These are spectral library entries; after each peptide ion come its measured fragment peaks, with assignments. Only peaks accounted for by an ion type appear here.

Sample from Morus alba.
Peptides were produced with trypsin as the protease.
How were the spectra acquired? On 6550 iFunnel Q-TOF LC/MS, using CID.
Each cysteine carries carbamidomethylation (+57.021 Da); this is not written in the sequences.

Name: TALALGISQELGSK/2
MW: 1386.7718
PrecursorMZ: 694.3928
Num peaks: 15
86.097 141 Imm-L/I
173.090 591 b2
286.178 282 b3
291.164 254 y3
357.212 584 b4
452.287 294 b5-H2O
470.292 621 b5
527.317 255 b6
608.348 315 y12++
748.386 390 y7
861.463 245 y8
918.488 999 y9
1031.578 396 y10
1102.618 340 y11
1215.682 126 y12
Est. probability: 0.99